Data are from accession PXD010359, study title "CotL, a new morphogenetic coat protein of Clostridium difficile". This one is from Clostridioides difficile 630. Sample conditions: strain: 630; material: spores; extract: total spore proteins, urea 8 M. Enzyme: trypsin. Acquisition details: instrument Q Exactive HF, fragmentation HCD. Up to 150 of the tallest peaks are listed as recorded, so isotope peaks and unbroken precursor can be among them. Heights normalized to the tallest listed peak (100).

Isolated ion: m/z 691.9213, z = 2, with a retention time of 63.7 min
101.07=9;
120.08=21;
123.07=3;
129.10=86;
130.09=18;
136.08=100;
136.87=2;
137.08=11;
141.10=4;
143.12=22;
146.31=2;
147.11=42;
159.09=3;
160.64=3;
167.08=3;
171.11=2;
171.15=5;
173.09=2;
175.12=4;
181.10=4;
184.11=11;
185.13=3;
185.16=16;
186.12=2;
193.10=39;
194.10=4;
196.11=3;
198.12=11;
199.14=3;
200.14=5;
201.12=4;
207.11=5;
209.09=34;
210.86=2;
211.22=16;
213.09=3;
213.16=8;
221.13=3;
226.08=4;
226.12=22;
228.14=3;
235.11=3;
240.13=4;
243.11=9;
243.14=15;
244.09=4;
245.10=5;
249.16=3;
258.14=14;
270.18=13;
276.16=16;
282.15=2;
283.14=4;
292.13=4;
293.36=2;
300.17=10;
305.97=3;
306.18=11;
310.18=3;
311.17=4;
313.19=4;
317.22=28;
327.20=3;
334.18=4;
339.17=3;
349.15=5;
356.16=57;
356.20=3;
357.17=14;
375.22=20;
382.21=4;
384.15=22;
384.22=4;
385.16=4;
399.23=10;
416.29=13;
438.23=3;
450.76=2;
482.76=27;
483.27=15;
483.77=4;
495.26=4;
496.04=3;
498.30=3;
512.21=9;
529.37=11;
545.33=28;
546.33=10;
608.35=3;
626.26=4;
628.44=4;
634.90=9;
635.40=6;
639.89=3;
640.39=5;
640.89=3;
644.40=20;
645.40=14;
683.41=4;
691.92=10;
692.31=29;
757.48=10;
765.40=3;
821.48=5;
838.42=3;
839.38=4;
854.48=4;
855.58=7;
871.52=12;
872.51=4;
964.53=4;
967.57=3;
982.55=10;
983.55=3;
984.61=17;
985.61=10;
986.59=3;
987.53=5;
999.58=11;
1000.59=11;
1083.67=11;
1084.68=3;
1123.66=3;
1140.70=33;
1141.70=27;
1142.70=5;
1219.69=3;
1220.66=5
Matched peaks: 147.11: y1 | 317.22: y3 | 416.29: y4 | 529.37: y5 | 628.44: y6 | 855.58: y8 | 984.61: y9 | 1083.67: y10 | 1140.70: y11 | 634.90: y12 2+ | 243.14: b2 | 300.17: b3 | 399.23: b4 | 854.48: b8 | 967.57: b9 | 1123.66: b11 | 129.10: y1-H2O | 130.09: y1-NH3 | 226.12: b2-NH3 | 282.15: b3-H2O | 283.14: b3-NH3 | 382.21: b4-NH3 | 1219.69: b12-NH3 | 683.41: p-NH3 2+ | 691.92: p 2+ | 270.18: internal LVG | 985.61: y9 iso1 | 1084.68: y10 iso1 | 1141.70: y11 iso1 | 1142.70: y11 iso2
Possible identities: {"NKGVENLVLVGIK": "99%"}
Mods: none | Chemical formula: C62H111N17O18 | Monoisotopic mass: 1381.8293 Da | Intensity explained: 32% | Cleavages seen: 11 of 12 | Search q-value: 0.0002 | From protein: Bifunctional protein PyrR (pyrR, Q182T5) | Protein's organism: Clostridioides difficile | Observed mass: 1381.828 Da